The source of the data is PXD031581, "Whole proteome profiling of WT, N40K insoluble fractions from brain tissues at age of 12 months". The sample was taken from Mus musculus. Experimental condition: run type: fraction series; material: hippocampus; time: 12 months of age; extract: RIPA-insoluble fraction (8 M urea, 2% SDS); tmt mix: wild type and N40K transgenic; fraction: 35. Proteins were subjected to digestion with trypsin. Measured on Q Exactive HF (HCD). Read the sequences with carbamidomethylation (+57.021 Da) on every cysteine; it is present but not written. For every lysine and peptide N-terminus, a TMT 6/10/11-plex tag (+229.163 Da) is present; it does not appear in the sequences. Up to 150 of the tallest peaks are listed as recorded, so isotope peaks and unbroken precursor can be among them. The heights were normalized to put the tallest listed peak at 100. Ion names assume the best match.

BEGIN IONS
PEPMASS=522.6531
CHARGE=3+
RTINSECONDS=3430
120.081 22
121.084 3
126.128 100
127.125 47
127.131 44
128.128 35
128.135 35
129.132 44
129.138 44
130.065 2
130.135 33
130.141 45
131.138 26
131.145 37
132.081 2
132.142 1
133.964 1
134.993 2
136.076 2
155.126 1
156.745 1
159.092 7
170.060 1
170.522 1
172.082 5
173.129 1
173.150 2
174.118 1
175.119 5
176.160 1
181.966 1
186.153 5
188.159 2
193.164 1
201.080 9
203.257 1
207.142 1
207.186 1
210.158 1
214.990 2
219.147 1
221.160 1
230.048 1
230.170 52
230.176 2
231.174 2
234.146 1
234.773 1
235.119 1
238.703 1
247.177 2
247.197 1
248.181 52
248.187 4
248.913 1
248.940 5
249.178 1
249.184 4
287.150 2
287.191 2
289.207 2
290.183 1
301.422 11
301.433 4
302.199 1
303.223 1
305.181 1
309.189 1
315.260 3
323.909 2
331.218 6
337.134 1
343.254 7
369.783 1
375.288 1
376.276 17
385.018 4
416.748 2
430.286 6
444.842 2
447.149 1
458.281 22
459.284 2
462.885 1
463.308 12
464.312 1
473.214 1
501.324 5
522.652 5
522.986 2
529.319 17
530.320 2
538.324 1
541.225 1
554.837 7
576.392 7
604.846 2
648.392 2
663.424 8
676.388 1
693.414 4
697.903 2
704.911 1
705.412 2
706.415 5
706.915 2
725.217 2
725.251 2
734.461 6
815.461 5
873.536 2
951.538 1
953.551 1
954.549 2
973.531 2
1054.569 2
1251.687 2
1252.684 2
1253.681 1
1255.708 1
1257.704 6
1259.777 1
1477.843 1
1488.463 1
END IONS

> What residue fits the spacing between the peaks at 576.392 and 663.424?
For a gap of 87.032, the match is serine (S), with residue mass 87.032.

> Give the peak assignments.
376.276 y1, 463.308 y2, 576.392 y3, 663.424 y4, 734.461 y5, 554.837 y8++, 343.254 b1, 458.281 b2, 529.319 b3, 676.388 b4, 416.748 b5++, 873.536 y6-NH3, 815.461 b5-NH3, 973.531 b7-NH3, 315.260 a1, 430.286 a2, 501.324 a3, 648.392 a4, 522.652 parent+++, 120.081 imm F, 230.170 intact tag, 126.128 tag reporter, 127.125 tag reporter, 127.131 tag reporter, 128.128 tag reporter, 128.135 tag reporter, 129.132 tag reporter, 129.138 tag reporter, 130.135 tag reporter, 130.141 tag reporter, 131.138 tag reporter, 131.145 tag reporter, 121.084 imm F M+1, 132.142 tag reporter M+1, 231.174 intact tag M+1, 459.284 b2 M+1, 464.312 y2 M+1, 522.986 parent+++ M+1, 530.320 b3 M+1

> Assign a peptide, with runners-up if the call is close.
  IDAFRASLSK	99%

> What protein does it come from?
Phosphoglycerate kinase 1 (Pgk1, P09411), residues 147 to 156.

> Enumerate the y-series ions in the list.
y1, y2, y3, y4, y5 and y8.